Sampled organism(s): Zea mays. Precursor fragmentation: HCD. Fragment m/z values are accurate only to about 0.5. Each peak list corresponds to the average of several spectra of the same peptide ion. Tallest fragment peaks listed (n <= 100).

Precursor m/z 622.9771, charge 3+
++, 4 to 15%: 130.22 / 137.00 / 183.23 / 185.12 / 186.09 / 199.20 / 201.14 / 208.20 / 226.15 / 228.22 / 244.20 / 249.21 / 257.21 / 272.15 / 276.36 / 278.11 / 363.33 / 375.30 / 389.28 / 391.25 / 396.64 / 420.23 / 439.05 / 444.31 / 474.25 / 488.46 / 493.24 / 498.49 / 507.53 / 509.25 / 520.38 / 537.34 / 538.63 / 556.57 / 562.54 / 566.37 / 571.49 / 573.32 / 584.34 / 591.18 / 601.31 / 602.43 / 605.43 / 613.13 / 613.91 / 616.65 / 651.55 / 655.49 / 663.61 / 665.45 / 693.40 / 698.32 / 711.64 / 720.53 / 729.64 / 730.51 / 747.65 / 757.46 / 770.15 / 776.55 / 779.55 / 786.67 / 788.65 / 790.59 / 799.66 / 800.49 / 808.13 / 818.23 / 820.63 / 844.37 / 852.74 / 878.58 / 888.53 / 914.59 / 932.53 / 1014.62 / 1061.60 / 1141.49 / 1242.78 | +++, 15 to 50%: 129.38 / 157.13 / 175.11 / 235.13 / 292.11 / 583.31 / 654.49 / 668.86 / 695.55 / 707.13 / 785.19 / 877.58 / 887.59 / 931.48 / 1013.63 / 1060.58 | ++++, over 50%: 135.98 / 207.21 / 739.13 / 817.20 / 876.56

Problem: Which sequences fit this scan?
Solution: YAGVSM[Oxidation]TQHPQYITVR
P(correct): 0.99

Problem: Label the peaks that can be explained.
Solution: y7 (876.56); imm(Y) (135.98); a2 (207.21); y12++ (739.13); y14++ (817.20); b2 (235.13); y8 (1013.63); y7 13C (877.58); b3 (292.11); y1-H2O (157.13); y1 (175.11); y11++ (695.55); y15++ (852.74); y5 (651.55); y8 13C (1014.62); y8++ (507.53); y4 (488.46); b4 (391.25); y3 (375.30); y2-NH3 (257.21); y9++ (571.49); y10 (1242.78)

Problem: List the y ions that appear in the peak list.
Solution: y1, y3, y4, y5, y7, y8, y9, y10, y11, y12, y14 and y15.

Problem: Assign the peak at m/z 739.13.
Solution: The signal at m/z 739.13 corresponds to y12++, namely the last 12 residues (SMTQHPQYITVR), charge 2+.

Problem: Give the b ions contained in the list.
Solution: b2, b3 and b4.